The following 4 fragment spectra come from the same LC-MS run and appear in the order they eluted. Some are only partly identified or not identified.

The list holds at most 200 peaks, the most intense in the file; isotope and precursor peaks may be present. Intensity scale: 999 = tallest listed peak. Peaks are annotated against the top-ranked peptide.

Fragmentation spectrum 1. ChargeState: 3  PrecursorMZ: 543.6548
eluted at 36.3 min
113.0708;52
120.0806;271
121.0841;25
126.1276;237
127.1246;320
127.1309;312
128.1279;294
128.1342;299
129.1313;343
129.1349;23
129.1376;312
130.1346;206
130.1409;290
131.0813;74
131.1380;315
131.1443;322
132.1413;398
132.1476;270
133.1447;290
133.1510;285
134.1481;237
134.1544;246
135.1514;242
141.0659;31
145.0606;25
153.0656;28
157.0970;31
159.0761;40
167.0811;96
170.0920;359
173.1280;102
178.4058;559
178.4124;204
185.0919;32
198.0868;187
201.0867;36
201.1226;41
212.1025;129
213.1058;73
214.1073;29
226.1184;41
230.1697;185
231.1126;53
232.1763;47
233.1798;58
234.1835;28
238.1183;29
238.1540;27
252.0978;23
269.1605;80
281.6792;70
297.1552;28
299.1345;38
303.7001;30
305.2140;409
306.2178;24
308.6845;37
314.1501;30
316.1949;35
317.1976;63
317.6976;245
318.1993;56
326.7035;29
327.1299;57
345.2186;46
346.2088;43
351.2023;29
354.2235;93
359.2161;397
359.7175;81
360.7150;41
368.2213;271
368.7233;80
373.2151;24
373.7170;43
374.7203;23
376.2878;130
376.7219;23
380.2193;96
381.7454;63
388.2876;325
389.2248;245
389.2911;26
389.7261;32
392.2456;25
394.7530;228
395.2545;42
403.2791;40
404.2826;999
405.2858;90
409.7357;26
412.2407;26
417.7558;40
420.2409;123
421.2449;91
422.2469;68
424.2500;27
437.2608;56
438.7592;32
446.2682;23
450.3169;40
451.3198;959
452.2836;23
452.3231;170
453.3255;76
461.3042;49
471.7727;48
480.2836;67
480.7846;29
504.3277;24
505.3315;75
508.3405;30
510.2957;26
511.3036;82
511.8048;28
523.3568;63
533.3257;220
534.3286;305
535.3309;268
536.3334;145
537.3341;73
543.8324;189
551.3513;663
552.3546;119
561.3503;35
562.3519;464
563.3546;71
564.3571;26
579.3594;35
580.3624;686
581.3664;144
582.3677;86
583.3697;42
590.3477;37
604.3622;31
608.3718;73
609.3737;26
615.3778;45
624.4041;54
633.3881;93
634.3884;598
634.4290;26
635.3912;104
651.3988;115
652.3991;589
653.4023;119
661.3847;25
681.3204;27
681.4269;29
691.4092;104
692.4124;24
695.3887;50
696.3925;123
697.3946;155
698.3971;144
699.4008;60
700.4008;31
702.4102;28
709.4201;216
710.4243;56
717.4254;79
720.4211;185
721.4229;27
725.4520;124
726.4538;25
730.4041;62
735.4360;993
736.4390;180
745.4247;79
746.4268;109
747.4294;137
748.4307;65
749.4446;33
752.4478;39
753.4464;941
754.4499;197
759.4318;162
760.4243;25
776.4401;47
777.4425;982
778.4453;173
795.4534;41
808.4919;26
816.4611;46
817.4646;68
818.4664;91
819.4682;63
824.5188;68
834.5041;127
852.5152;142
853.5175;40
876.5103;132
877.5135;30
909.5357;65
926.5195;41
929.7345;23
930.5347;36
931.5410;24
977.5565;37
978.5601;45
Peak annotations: nothing assigned
Best hit: unidentified

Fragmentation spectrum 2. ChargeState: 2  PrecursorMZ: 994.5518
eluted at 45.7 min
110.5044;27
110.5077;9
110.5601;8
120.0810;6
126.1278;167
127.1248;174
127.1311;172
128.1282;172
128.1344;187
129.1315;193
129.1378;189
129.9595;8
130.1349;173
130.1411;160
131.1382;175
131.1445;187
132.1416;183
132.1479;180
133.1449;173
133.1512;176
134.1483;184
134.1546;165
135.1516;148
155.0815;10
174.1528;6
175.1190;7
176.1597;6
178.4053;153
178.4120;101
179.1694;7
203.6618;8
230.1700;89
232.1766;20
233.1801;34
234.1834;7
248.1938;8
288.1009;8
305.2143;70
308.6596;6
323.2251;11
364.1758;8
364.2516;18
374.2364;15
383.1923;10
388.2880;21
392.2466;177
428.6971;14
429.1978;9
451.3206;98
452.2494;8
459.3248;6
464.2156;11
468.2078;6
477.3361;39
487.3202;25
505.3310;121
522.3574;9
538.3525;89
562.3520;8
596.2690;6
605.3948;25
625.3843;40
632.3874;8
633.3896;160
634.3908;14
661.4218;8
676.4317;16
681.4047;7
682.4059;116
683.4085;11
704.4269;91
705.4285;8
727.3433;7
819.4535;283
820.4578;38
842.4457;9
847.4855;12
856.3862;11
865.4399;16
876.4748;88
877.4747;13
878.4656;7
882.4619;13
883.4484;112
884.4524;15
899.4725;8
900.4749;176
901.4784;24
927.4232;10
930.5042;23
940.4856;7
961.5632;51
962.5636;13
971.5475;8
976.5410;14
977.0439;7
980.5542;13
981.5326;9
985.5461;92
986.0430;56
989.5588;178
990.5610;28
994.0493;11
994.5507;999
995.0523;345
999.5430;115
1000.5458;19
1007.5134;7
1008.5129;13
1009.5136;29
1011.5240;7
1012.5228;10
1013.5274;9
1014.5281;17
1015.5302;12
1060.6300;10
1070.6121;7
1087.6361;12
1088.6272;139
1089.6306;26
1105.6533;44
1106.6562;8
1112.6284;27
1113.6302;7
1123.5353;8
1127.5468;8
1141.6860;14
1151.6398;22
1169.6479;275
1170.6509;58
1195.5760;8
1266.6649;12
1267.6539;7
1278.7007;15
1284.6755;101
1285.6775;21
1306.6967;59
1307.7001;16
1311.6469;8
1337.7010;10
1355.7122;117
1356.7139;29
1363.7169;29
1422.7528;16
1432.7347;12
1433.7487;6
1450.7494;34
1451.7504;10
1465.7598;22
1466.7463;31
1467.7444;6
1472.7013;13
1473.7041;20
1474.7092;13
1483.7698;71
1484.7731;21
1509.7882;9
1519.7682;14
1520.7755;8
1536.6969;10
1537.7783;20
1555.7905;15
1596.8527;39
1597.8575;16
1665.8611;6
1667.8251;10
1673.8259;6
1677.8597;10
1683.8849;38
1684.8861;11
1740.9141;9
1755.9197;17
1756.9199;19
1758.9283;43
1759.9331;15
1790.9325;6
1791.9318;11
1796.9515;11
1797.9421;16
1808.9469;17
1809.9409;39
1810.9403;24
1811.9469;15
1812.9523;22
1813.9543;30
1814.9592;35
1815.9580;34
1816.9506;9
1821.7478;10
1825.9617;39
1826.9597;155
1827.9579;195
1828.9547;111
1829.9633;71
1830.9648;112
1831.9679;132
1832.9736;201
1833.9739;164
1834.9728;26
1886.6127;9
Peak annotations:
- y1+, 451.3206
- y2+, 538.3525
- y3+, 625.3843
- y4+, 682.4059
- y5+, 900.4749
- y6+, 999.5430
- y7+, 1112.6284
- y8+, 1169.6479
- y9+, 1284.6755
- y10+, 1355.7122
- y11+, 1483.7698
- y12+, 1596.8527
- b1+, 392.2466
- b2+, 505.3310
- b3+, 633.3896
- b4+, 704.4269
- b5+, 819.4535
- b6+, 876.4748
- b7+, 989.5588
- b8+, 1088.6272
- b9+, 1306.6967
- b10+, 1363.7169
- b11+, 1450.7494
- b12+, 1537.7783
- y5-H2O+, 882.4619
- y5-NH3+, 883.4484
- y6-H2O+, 981.5326
- y8-H2O+, 1151.6398
- y9-H2O+, 1266.6649
- y10-H2O+, 1337.7010
- y11-H2O+, 1465.7598
- y11-NH3+, 1466.7463
- b2-H2O+, 487.3202
- b7-H2O+, 971.5475
- b8-H2O+, 1070.6121
- b11-H2O+, 1432.7347
- b12-H2O+, 1519.7682
- a1+, 364.2516
- a2+, 477.3361
- a3+, 605.3948
- a4+, 676.4317
- a7+, 961.5632
- a8+, 1060.6300
- a9+, 1278.7007
- a11+, 1422.7528
- a12+, 1509.7882
- precursor-H2O++, 985.5461
- precursor++, 994.5507
- cleaved tag, 305.2143
- reporter ion, 126.1278
- reporter ion, 127.1248
- reporter ion, 127.1311
- reporter ion, 128.1282
- reporter ion, 128.1344
- reporter ion, 129.1315
- reporter ion, 129.1378
- reporter ion, 130.1349
- reporter ion, 130.1411
- reporter ion, 131.1382
- reporter ion, 131.1445
- reporter ion, 132.1416
- reporter ion, 132.1479
- reporter ion, 133.1449
- reporter ion, 133.1512
- reporter ion, 134.1483
- reporter ion, 134.1546
- reporter ion, 135.1516
- b3+ iso1, 634.3908
- y4+ iso1, 683.4085
- b4+ iso1, 705.4285
- b5+ iso1, 820.4578
- b6+ iso1, 877.4747
- y5-NH3+ iso1, 884.4524
- y5+ iso1, 901.4784
- a7+ iso1, 962.5636
- precursor-H2O++ iso1, 986.0430
- b7+ iso1, 990.5610
- precursor++ iso1, 995.0523
- y6+ iso1, 1000.5458
- b8+ iso1, 1089.6306
- y7+ iso1, 1113.6302
- y8+ iso1, 1170.6509
- y9+ iso1, 1285.6775
- b9+ iso1, 1307.7001
- y10+ iso1, 1356.7139
- b11-H2O+ iso1, 1433.7487
- b11+ iso1, 1451.7504
- y11-NH3+ iso1, 1467.7444
- y11+ iso1, 1484.7731
- b12-H2O+ iso1, 1520.7755
- y12+ iso1, 1597.8575
Best hit: [TMTpro]-SIQADGLVW[Dioxidation]GSSK[TMTpro] [probable, 90%]
Theoretical neutral mass: 1987.0872 Da | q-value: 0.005 | Protein: Elongation factor 1-beta (EEF1B2, P24534) | Location: 164-176

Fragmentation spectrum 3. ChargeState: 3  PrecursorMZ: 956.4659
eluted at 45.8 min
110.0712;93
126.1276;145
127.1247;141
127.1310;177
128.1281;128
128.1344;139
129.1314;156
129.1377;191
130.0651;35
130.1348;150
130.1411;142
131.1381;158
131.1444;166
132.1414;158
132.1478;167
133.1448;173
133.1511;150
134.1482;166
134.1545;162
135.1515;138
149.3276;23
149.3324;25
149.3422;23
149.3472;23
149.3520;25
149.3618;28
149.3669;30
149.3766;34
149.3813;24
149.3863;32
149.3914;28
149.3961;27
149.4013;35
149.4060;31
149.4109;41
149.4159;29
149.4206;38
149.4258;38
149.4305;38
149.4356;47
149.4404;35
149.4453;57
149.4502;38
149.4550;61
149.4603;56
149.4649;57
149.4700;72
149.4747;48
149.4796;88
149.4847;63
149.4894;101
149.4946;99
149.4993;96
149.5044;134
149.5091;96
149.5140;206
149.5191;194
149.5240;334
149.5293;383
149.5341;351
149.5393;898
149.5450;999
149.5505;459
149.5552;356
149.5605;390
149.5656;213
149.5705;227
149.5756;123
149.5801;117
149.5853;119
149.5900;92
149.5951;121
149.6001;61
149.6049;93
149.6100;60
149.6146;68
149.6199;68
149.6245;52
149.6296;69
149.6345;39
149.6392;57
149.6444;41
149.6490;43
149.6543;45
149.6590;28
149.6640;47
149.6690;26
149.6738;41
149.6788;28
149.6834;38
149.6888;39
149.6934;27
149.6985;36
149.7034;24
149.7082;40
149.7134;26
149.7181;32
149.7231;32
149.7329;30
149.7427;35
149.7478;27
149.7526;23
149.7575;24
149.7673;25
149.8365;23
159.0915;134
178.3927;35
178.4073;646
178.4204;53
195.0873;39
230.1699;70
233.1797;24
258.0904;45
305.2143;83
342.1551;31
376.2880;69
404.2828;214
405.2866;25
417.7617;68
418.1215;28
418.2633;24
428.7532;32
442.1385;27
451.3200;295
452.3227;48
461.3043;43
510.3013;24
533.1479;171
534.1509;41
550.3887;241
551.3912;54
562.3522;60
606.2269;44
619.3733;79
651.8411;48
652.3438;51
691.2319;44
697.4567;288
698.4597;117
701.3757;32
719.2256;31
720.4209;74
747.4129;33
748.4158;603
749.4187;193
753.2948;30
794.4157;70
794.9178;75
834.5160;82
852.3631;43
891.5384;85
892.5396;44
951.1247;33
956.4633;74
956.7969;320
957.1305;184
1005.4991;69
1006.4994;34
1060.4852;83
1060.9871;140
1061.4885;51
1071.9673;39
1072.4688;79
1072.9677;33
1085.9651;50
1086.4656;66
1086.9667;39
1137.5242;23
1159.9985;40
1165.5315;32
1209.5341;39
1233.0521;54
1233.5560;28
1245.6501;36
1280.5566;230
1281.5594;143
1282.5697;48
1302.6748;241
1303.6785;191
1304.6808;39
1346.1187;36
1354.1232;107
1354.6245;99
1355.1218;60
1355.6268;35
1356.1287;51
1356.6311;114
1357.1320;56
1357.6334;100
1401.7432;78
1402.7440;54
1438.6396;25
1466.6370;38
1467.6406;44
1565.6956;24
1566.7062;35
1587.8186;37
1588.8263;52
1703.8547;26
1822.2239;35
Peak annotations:
- y1+, 451.3200
- y2+, 550.3887
- y3+, 697.4567
- y4+, 834.5160
- y4++, 417.7617
- y5+, 891.5384
- y7++, 510.3013
- y9+, 1245.6501
- y10+, 1302.6748
- y10++, 651.8411
- y11+, 1401.7432
- y11++, 701.3757
- y12+, 1587.8186
- y12++, 794.4157
- y16++, 1060.4852
- b1+, 404.2828
- b2+, 461.3043
- b3+, 562.3522
- b4+, 619.3733
- b5+, 748.4158
- b7+, 1005.4991
- b8+, 1165.5315
- b9+, 1280.5566
- b10+, 1466.6370
- b11+, 1565.6956
- b18++, 1085.9651
- a1+, 376.2880
- a5+, 720.4209
- a10+, 1438.6396
- precursor+++, 956.4633
- int. GHF, 342.1551
- int. PC[Carbamidomethyl]C[Carbamidomethyl], 418.1215
- int. PC[Carbamidomethyl]C[Carbamidomethyl]D, 533.1479
- int. PC[Carbamidomethyl]C[Carbamidomethyl]DW, 719.2256
- Imm-H, 110.0712
- Imm-W, 159.0915
- cleaved tag, 305.2143
- reporter ion, 126.1276
- reporter ion, 127.1247
- reporter ion, 127.1310
- reporter ion, 128.1281
- reporter ion, 128.1344
- reporter ion, 129.1314
- reporter ion, 129.1377
- reporter ion, 130.1348
- reporter ion, 130.1411
- reporter ion, 131.1381
- reporter ion, 131.1444
- reporter ion, 132.1414
- reporter ion, 132.1478
- reporter ion, 133.1448
- reporter ion, 133.1511
- reporter ion, 134.1482
- reporter ion, 134.1545
- reporter ion, 135.1515
- b1+ iso1, 405.2866
- y4++ iso1, 418.2633
- y1+ iso1, 452.3227
- int. PC[Carbamidomethyl]C[Carbamidomethyl]D iso1, 534.1509
- y2+ iso1, 551.3912
- y10++ iso1, 652.3438
- y3+ iso1, 698.4597
- b5+ iso1, 749.4187
- y12++ iso1, 794.9178
- y5+ iso1, 892.5396
- b7+ iso1, 1006.4994
- y16++ iso1, 1060.9871
- y16++ iso2, 1061.4885
- b18++ iso1, 1086.4656
- b18++ iso2, 1086.9667
- b9+ iso1, 1281.5594
- b9+ iso2, 1282.5697
- y10+ iso1, 1303.6785
- y10+ iso2, 1304.6808
- y11+ iso1, 1402.7440
- b10+ iso1, 1467.6406
- b11+ iso1, 1566.7062
- y12+ iso1, 1588.8263
Best hit: [TMTpro]-VGTGEPC[Carbamidomethyl]C[Carbamidomethyl]DWVGD[Dehydrated]EGAGHFVK[TMTpro] [possible, 55%]; or [TMTpro]-VGTGEPC[Carbamidomethyl]C[Carbamidomethyl]DWVGDE[Dehydrated]GAGHFVK[TMTpro] [unlikely, 30%]
The fragments leave the site open.
Protein: 6-phosphogluconate dehydrogenase, decarboxylating (PGD, P52209) | Location: 164-184

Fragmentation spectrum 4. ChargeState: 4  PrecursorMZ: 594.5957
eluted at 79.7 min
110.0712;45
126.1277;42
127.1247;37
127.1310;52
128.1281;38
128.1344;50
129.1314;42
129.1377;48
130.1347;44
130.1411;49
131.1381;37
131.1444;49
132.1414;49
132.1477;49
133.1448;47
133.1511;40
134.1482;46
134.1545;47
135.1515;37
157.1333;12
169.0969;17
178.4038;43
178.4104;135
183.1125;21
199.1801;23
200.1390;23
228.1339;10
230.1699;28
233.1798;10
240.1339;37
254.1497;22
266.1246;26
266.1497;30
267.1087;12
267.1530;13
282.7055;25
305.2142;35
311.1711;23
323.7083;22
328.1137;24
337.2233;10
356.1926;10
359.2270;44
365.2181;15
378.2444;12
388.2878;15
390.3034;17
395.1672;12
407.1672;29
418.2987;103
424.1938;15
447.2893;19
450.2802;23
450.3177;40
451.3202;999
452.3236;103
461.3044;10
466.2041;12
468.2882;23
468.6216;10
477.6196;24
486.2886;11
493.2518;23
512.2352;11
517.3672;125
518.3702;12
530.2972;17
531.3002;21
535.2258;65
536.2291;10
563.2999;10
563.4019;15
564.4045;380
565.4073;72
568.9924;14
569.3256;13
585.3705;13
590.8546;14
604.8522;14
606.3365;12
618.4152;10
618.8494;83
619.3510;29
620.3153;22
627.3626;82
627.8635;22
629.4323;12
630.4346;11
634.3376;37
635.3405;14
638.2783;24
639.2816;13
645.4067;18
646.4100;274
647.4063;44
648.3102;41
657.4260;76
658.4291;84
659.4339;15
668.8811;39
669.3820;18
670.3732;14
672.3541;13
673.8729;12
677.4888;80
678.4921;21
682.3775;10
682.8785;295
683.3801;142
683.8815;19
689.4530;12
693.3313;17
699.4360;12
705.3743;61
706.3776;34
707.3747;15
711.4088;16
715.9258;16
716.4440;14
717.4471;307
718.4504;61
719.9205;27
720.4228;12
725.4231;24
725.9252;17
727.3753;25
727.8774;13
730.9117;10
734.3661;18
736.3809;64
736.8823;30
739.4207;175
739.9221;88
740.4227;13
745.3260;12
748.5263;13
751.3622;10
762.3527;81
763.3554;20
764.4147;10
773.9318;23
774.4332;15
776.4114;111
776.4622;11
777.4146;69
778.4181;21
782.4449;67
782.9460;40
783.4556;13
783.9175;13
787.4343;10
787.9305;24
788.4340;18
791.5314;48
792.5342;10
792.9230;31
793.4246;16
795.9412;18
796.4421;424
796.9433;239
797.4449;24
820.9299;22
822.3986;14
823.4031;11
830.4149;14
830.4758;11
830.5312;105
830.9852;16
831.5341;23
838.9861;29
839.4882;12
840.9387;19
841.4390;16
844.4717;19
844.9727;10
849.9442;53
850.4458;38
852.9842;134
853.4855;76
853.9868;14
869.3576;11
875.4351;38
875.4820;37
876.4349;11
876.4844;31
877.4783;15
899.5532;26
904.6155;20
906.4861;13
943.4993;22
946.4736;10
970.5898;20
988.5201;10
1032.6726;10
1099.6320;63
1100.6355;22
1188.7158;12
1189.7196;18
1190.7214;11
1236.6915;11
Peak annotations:
- y1+, 451.3202
- y2+, 564.4045
- y2++, 282.7055
- y3+, 677.4888
- y4+, 791.5314
- y5+, 904.6155
- y6+, 1032.6726
- b1+, 418.2987
- b2+, 517.3672
- b3+, 646.4100
- b4+, 717.4471
- b5+, 830.5312
- b9++, 672.3541
- b10++, 736.3809
- b11++, 792.9230
- b12++, 849.9442
- b13++, 906.4861
- y10-H2O++, 764.4147
- b4-H2O+, 699.4360
- b10-H2O++, 727.3753
- b11-H2O++, 783.9175
- b12-H2O++, 840.9387
- a1+, 390.3034
- a3+, 618.4152
- a4+, 689.4530
- int. IN-CO, 200.1390
- int. IN, 228.1339
- int. QIN, 356.1926
- Imm-H, 110.0712
- cleaved tag, 305.2142
- reporter ion, 126.1277
- reporter ion, 127.1247
- reporter ion, 127.1310
- reporter ion, 128.1281
- reporter ion, 128.1344
- reporter ion, 129.1314
- reporter ion, 129.1377
- reporter ion, 130.1347
- reporter ion, 130.1411
- reporter ion, 131.1381
- reporter ion, 131.1444
- reporter ion, 132.1414
- reporter ion, 132.1477
- reporter ion, 133.1448
- reporter ion, 133.1511
- reporter ion, 134.1482
- reporter ion, 134.1545
- reporter ion, 135.1515
- y1+ iso1, 452.3236
- b2+ iso1, 518.3702
- y2+ iso1, 565.4073
- y3+ iso1, 678.4921
- b4+ iso1, 718.4504
- b10-H2O++ iso1, 727.8774
- b10++ iso1, 736.8823
- y4+ iso1, 792.5342
- b11++ iso1, 793.4246
- b5+ iso1, 831.5341
- b12-H2O++ iso1, 841.4390
- b12++ iso1, 850.4458
Best hit: [TMTpro]-LVEALC[Carbamidomethyl]AEH[Oxidation]QINLIK[TMTpro] [possible, 60%]

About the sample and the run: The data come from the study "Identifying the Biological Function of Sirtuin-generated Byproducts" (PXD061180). Species of origin: Homo sapiens. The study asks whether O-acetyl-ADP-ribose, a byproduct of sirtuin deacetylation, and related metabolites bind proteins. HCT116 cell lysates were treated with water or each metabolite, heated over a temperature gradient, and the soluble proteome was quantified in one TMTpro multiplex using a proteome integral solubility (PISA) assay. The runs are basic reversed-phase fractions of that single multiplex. Sample details: strain: HCT116; material: cell lysate; extract: soluble fraction after 48-58 °C heat gradient; multiplexed treatments: water control, O-acetyl-ADP-ribose, ADP-ribose, nicotinamide, NAD, AMP (1 mM each). The digestion used trypsin. MS2 spectra: HCD, acquired on Orbitrap Fusion Lumos.